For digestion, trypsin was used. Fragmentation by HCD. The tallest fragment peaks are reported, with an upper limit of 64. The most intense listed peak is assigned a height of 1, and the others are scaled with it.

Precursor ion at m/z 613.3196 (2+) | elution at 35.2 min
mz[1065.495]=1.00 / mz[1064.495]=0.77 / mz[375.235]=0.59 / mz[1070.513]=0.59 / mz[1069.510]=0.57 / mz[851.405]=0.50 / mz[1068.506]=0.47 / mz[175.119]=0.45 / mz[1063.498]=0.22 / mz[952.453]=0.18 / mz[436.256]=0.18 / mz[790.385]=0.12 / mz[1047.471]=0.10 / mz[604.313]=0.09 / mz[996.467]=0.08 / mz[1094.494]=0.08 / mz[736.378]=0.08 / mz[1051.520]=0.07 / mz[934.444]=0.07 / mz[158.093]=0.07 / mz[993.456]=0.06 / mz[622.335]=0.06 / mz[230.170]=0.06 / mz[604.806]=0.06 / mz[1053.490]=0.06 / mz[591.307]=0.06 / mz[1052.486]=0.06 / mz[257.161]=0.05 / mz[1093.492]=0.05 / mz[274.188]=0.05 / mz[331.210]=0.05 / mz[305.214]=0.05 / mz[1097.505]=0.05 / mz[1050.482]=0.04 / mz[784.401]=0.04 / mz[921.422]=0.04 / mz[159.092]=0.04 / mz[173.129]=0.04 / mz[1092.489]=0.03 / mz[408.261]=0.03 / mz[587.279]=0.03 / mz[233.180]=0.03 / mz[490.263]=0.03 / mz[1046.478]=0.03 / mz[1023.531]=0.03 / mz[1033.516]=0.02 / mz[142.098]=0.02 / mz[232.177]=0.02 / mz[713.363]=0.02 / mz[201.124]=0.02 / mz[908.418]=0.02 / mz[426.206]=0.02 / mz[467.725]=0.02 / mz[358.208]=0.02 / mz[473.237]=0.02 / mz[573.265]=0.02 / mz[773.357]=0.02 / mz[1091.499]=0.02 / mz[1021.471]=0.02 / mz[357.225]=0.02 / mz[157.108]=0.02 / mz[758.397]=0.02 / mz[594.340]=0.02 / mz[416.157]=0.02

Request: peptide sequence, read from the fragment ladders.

The precursor m/z of 613.3196 at charge 2+ translates to a neutral mass of 1224.625 Da.

y series | from C-terminus | start H2O + H+ (19.018):
y1 175.119: +156.101 = R
y2 274.188: +99.069 = V
y3 375.235: +101.047 = T
y4 490.263: +115.028 = D
y6 790.385: +300.122 = a gap (could be H + Y, or N + W, in either order)
From the last y ion up to MH+: 435.25 = M with the terminal +304.21

b series, read from the N-terminus, beginning at a proton (1.007):
b1 436.256: +435.249 = M with the terminal +304.21
b2 622.335: +186.079 = W
b3 736.378: +114.043 = N
b4 851.405: +115.027 = D
b5 952.453: +101.048 = T
b6 1051.520: +99.067 = V
MH+ less water exceeds the last b ion by 156.10, corresponding to R

It matches (tmtpro)-MWNDTVR, which is 1224.625 Da by calculation.

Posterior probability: 0.99
Identified fragments:
157.11  y1-H2O
158.09  y1-NH3
159.09  immonium W
175.12  y1
257.16  y2-NH3
274.19  y2
305.21  cleaved tag
357.23  y3-H2O
358.21  y3-NH3
375.24  y3
408.26  a1
416.16  WND internal
436.26  b1
473.24  y4-NH3
490.26  y4
587.28  y5-NH3
594.34  a2
604.81  parent-NH3(2+)
622.34  b2
736.38  b3
773.36  y6-NH3
790.39  y6
851.41  b4
934.44  b5-H2O
952.45  b5
1023.53  a6
1033.52  b6-H2O
1051.52  b6